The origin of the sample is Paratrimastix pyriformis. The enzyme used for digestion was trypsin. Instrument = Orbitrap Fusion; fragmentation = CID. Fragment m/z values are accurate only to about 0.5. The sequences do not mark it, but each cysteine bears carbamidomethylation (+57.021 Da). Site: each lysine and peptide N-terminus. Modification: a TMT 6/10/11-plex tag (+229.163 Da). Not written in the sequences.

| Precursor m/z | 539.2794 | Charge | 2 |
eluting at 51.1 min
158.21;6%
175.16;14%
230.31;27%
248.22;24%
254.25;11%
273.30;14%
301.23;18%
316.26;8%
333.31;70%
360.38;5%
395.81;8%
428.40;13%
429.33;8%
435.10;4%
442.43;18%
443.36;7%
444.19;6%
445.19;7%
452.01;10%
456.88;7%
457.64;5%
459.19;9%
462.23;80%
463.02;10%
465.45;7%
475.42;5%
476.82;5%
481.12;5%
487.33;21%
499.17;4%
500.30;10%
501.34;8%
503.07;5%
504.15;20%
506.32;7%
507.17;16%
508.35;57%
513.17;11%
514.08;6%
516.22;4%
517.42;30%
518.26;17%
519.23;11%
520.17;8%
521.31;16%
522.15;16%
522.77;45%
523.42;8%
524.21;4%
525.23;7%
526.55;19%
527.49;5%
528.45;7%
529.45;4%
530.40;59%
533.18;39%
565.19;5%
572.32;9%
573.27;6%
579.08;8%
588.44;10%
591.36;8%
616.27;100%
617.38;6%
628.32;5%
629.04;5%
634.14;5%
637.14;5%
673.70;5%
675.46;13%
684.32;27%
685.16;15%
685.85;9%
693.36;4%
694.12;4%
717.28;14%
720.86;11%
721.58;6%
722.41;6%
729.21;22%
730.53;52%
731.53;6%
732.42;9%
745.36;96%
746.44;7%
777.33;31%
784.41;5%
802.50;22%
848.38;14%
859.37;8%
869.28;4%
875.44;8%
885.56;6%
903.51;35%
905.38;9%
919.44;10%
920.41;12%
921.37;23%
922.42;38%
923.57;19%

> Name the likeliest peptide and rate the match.
AWEEGTR [confident]

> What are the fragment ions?
m/z 158.21: y(1)-NH3+
m/z 175.16: y(1)+
m/z 273.30: a(1)+
m/z 301.23: b(1)+
m/z 333.31: y(3)+
m/z 445.19: y(4)-NH3+
m/z 462.23: y(4)+
m/z 487.33: b(2)+
m/z 530.40: precursor-H2O++
m/z 588.44: a(3)+
m/z 591.36: y(5)+
m/z 616.27: b(3)+
m/z 617.38: b(3)+ iso1
m/z 745.36: b(4)+
m/z 746.44: b(4)+ iso1
m/z 777.33: y(6)+
m/z 784.41: b(5)-H2O+
m/z 802.50: b(5)+
m/z 875.44: a(6)+
m/z 903.51: b(6)+